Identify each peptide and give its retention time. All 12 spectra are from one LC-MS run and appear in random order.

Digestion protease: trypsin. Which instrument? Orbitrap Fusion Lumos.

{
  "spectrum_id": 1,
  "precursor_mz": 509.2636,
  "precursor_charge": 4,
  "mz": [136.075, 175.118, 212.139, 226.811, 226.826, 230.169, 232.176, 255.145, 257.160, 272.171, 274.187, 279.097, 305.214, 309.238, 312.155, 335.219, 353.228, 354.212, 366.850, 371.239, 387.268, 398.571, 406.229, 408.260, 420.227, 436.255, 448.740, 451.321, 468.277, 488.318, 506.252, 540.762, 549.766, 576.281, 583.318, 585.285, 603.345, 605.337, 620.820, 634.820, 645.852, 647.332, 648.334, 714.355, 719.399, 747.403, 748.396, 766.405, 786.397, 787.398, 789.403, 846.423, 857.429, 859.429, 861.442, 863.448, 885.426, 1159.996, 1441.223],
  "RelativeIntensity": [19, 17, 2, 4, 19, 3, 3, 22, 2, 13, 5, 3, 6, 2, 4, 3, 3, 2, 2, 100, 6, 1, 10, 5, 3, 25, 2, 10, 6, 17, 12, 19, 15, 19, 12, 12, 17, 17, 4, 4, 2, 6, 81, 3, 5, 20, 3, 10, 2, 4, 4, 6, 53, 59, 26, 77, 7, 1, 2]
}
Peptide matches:
- [TMTpro]-YHPHGDSAVYDTIVR, 99%
Assigned peaks: 136.075 immonium Y, 175.118 y1, 257.160 y2-17, 274.187 y2, 305.214 tag ion, 366.850 b7^3, 387.268 y3, 420.227 b4^2, 448.740 b5^2, 468.277 b1, 488.318 y4, 506.252 b6^2, 540.762 b7-18^2, 549.766 b7^2, 576.281 b8-18^2, 585.285 b8^2, 603.345 y5, 605.337 b2, 634.820 b9^2, 748.396 y6-18, 766.405 y6
tR = 49.8 min

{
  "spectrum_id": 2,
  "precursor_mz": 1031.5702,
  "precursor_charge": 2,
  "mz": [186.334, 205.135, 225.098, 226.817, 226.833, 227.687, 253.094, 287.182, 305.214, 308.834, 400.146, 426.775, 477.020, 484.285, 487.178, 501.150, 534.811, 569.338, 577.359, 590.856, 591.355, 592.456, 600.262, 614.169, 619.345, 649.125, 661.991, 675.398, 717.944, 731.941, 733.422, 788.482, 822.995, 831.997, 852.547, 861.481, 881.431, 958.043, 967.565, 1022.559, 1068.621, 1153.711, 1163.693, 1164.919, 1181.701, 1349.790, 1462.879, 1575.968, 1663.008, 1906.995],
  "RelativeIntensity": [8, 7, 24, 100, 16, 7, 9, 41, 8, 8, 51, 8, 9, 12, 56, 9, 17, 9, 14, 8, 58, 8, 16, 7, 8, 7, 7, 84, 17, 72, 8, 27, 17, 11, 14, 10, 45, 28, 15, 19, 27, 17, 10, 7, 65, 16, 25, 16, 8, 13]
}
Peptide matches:
- [TMTpro]-K[TMTpro]DDTIPAIISHDE, 99%
Assigned peaks: 225.098 int SH, 253.094 int HD, 305.214 tag ion, 400.146 y3, 487.178 y4, 600.262 y5, 675.398 b7^2, 731.941 b8^2, 788.482 b9^2, 822.995 b10-18^2, 831.997 b10^2, 852.547 b2, 881.431 y8, 958.043 b12^2, 967.565 b3, 1022.559 prec-18^2, 1068.621 b4, 1153.711 a5, 1163.693 b5-18, 1181.701 b5, 1349.790 b7, 1462.879 b8, 1575.968 b9, 1663.008 b10
tR = 65.3 min

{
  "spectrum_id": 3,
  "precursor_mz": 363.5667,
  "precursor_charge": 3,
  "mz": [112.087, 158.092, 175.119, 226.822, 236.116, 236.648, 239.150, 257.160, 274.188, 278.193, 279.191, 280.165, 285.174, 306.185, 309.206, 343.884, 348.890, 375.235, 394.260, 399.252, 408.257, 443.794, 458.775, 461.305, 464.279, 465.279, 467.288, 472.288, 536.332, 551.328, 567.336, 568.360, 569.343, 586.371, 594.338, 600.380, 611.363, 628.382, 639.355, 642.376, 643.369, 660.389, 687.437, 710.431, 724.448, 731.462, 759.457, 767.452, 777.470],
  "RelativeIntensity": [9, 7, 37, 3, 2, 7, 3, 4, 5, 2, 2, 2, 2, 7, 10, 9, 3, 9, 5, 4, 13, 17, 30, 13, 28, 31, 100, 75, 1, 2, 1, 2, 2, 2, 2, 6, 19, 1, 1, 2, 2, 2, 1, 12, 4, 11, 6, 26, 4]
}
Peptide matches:
- [TMTpro]-GVRPTVR, 99%
Assigned peaks: 112.087 immonium R-17, 158.092 y1-17, 175.119 y1, 236.648 y4^2, 257.160 y2-17, 274.188 y2, 306.185 y5-17^2, 309.206 b3^2, 375.235 y3, 399.252 b5-18^2, 408.257 b5^2, 461.305 b2, 472.288 y4, 600.380 b3-17, 611.363 y5-17, 710.431 y6-17
tR = 28.9 min

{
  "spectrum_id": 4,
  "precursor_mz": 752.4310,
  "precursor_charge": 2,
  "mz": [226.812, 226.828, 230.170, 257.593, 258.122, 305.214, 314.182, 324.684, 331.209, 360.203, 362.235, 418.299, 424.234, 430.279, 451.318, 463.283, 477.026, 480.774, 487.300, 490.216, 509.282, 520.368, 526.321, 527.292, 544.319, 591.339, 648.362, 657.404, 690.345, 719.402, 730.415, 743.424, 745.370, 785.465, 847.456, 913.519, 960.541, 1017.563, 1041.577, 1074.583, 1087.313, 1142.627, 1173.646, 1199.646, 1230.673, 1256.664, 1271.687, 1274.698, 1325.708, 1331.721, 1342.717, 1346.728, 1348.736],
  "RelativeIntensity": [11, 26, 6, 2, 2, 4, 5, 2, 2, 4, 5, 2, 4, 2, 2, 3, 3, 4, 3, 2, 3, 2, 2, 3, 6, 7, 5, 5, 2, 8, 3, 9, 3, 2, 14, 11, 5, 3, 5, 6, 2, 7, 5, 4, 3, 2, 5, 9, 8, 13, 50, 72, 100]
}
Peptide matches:
- [TMTpro]-GTQGAQLGGVGVR, 99%
Assigned peaks: 305.214 tag ion, 314.182 y3-17, 331.209 y3, 362.235 b1, 430.279 y4, 463.283 b2, 487.300 y5, 527.292 y6-17, 544.319 y6, 591.339 b3, 648.362 b4, 657.404 y7, 719.402 b5, 743.424 prec-18^2, 785.465 y8, 847.456 b6, 913.519 y10, 960.541 b7, 1017.563 b8, 1041.577 y11, 1074.583 b9, 1142.627 y12, 1173.646 b10, 1230.673 b11
tR = 46.3 min

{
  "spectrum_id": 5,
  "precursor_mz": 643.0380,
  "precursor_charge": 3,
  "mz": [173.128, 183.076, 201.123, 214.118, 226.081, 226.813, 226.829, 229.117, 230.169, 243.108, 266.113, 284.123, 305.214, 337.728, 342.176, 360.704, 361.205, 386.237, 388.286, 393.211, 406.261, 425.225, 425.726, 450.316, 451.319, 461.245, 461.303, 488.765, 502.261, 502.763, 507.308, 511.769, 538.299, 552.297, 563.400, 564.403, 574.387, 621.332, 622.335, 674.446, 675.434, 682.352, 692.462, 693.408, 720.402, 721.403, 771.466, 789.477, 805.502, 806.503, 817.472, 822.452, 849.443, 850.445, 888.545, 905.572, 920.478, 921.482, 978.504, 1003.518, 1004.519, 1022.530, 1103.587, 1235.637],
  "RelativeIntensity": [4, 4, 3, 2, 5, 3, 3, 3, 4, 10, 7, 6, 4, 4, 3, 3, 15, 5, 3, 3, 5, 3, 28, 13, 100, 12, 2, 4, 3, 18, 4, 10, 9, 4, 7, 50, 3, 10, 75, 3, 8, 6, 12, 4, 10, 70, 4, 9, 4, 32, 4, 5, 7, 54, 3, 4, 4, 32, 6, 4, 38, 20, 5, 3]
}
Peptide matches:
- [TMTpro]-TTDVEATVNQIK[TMTpro], 99%
Assigned peaks: 173.128 int TV-28, 201.123 int TV, 214.118 int VN, 229.117 int VE, 243.108 int NQ, 305.214 tag ion, 342.176 int VNQ, 406.261 b1, 451.319 y1, 507.308 b2, 564.403 y2, 622.335 b3, 674.446 y3-18, 675.434 y3-17, 692.462 y3, 693.408 a4, 721.403 b4, 789.477 y4-17, 806.503 y4, 822.452 a5, 850.445 b5, 888.545 y5-17, 905.572 y5, 921.482 b6, 1004.519 b7-18, 1022.530 b7, 1103.587 b8-18, 1235.637 b9
tR = 63.7 min

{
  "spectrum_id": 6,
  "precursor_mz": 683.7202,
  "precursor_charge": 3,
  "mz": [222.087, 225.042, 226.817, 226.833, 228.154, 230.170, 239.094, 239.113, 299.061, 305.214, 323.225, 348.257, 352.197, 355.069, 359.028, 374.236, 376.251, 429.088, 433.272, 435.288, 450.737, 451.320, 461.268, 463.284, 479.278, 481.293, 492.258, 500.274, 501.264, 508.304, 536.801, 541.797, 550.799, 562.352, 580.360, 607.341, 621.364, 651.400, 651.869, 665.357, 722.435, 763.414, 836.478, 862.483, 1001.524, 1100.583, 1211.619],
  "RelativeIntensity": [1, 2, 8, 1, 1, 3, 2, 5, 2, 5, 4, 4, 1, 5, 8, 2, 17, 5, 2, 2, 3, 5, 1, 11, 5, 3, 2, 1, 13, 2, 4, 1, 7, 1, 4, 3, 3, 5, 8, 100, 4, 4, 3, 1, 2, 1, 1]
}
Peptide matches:
- [TMTpro]-THLTEDVINAAEK[TMTpro], 99%
Assigned peaks: 305.214 tag ion, 451.320 y1, 492.258 b6-18^2, 501.264 b6^2, 541.797 b7-18^2, 550.799 b7^2, 562.352 y2-18, 580.360 y2, 607.341 b8^2, 651.400 y3, 722.435 y4, 836.478 y5, 1001.524 b6, 1100.583 b7
tR = 53.1 min

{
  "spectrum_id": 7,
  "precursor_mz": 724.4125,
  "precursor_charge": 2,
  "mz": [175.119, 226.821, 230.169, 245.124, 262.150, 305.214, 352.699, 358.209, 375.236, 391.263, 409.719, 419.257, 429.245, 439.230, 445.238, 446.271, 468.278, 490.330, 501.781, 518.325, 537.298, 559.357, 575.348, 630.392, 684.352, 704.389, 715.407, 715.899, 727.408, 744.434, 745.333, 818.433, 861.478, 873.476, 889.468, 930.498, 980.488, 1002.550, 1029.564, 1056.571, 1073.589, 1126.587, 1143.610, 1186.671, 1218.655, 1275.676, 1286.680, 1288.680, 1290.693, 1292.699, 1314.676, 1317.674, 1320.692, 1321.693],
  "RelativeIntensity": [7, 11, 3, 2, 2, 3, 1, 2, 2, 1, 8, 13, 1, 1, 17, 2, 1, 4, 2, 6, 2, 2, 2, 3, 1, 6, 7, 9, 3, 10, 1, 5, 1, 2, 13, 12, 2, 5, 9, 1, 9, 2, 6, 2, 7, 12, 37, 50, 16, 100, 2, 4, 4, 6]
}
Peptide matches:
- [TMTpro]-NVGENALAISR, 99%
Assigned peaks: 175.119 y1, 245.124 y2-17, 262.150 y2, 305.214 tag ion, 358.209 y3-17, 375.236 y3, 391.263 a1, 419.257 b1, 429.245 y4-17, 446.271 y4, 490.330 a2, 518.325 b2, 559.357 y5, 575.348 b3, 630.392 y6, 704.389 b4, 715.407 prec-18^2, 715.899 prec-17^2, 727.408 y7-17, 744.434 y7, 818.433 b5, 861.478 a6, 873.476 y8, 889.468 b6, 930.498 y9, 1002.550 b7, 1029.564 y10, 1056.571 b8-17, 1073.589 b8, 1186.671 b9
tR = 53.5 min

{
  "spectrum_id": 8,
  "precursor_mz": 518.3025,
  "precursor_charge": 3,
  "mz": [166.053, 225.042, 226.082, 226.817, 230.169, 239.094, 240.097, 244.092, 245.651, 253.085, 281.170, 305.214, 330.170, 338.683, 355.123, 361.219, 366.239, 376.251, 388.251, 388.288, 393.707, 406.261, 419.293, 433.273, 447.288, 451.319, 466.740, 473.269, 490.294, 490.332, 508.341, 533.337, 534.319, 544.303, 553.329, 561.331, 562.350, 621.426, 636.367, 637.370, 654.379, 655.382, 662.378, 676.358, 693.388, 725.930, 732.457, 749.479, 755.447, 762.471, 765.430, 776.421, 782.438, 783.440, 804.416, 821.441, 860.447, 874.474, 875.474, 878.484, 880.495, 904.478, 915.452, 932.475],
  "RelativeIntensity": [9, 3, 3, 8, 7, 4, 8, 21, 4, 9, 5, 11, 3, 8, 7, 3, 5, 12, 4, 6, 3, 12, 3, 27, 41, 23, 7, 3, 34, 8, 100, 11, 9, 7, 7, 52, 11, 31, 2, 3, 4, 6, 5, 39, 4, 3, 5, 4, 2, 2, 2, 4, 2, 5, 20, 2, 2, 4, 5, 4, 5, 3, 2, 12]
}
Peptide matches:
- [TMTpro]-QGADQQLGK[TMTpro], 99%
Assigned peaks: 244.092 int DQ, 305.214 tag ion, 433.273 b1, 451.319 y1, 473.269 b2-17, 490.294 b2, 490.332 y2-18, 508.341 y2, 533.337 a3, 544.303 b3-17, 561.331 b3, 621.426 y3, 676.358 b4, 732.457 y4-17, 749.479 y4, 776.421 a5, 804.416 b5, 904.478 a6, 915.452 b6-17, 932.475 b6
tR = 41.7 min

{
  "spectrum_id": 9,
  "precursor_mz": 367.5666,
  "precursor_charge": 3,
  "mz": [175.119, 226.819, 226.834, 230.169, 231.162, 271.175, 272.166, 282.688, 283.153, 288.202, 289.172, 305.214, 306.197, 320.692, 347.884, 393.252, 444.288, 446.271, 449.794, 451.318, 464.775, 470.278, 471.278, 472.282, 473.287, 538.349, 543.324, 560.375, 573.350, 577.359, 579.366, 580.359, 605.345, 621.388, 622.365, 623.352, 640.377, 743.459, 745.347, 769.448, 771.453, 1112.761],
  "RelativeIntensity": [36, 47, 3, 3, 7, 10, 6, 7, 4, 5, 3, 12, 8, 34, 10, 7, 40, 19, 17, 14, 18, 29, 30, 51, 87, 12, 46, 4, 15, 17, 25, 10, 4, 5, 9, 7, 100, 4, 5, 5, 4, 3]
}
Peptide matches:
- [TMTpro]-RPPGTLR, 98%
Assigned peaks: 175.119 y1, 231.162 b1^2, 271.175 y2-17, 272.166 y5^2, 288.202 y2, 305.214 tag ion, 320.692 y6^2, 446.271 y4, 543.324 y5, 622.365 y6-18, 623.352 y6-17, 640.377 y6
tR = 30.6 min

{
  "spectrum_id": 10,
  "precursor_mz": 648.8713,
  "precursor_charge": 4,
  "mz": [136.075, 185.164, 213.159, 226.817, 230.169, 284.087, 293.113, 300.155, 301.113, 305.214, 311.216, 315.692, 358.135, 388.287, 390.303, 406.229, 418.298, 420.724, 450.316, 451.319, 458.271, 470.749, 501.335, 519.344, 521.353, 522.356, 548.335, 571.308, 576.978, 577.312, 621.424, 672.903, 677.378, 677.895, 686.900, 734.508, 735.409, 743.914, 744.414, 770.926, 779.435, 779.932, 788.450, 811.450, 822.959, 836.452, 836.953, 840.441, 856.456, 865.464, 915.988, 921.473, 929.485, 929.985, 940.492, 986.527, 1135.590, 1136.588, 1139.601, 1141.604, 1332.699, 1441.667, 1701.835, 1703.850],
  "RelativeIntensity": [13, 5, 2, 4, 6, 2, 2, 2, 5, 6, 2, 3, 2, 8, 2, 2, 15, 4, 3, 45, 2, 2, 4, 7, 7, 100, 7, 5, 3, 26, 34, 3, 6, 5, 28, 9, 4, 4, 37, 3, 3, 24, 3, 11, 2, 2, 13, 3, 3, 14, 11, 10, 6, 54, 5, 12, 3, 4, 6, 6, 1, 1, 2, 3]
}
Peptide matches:
- [TMTpro]-ITEYEK[TMTpro]DANGELVAK[TMTpro], 99%
Assigned peaks: 136.075 immonium Y, 185.164 int LV-28, 213.159 int LV, 293.113 int EY, 300.155 int GEL, 301.113 int DAN, 305.214 tag ion, 311.216 y3^2, 358.135 int DANG, 390.303 a1, 418.298 b1, 451.319 y1, 501.335 b2-18, 519.344 b2, 522.356 y2, 548.335 int K[TMTpro]D, 621.424 y3, 677.378 int EK[TMTpro]D, 677.895 b6-18^2, 686.900 b6^2, 734.508 y4, 735.409 b7-18^2, 744.414 b7^2, 770.926 b8-18^2, 779.932 b8^2, 811.450 b4, 836.953 b9^2, 840.441 int YEK[TMTpro]D, 856.456 b10-18^2, 865.464 b10^2, 921.473 b11-17^2, 929.985 b11^2, 940.492 b5, 986.527 b12^2
tR = 64.4 min

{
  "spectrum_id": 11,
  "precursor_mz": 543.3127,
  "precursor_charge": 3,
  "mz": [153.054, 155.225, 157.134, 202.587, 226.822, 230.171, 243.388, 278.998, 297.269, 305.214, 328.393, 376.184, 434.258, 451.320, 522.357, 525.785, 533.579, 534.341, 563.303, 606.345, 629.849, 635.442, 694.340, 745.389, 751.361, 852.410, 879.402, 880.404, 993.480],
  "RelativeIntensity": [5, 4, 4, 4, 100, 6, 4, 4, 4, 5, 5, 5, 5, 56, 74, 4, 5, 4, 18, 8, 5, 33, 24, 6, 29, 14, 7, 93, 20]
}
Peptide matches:
- [TMTpro]-EEMGEILAK[TMTpro], 99%
Assigned peaks: 305.214 tag ion, 434.258 b1, 451.320 y1, 522.357 y2, 563.303 b2, 635.442 y3, 694.340 b3, 751.361 b4, 852.410 a5, 880.404 b5, 993.480 b6
tR = 69.5 min

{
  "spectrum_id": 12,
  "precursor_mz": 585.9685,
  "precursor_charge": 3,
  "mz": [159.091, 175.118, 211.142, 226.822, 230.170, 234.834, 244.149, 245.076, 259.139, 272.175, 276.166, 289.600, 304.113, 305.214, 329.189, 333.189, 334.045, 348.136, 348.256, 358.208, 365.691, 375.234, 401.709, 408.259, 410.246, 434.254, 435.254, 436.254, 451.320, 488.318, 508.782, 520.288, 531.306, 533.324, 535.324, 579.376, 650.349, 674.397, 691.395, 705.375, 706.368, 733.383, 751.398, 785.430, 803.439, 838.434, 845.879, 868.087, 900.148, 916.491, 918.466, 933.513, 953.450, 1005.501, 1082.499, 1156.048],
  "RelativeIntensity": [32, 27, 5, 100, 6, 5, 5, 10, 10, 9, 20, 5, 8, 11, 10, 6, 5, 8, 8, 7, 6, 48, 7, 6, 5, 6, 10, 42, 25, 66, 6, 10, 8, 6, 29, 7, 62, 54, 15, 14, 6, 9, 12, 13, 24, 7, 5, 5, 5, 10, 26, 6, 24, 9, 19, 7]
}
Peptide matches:
- [TMTpro]-MVDTSDEWIVTR, 99%
Assigned peaks: 159.091 immonium W, 175.118 y1, 245.076 int DE, 259.139 y2-17, 276.166 y2, 304.113 int DTS, 305.214 tag ion, 329.189 y5-17^2, 358.208 y3-17, 375.234 y3, 408.259 a1, 436.254 b1, 488.318 y4, 535.324 b2, 650.349 b3, 674.397 y5, 733.383 b4-18, 751.398 b4, 785.430 y6-18, 803.439 y6, 838.434 b5, 918.466 y7, 953.450 b6, 1005.501 y8, 1082.499 b7
tR = 72.4 min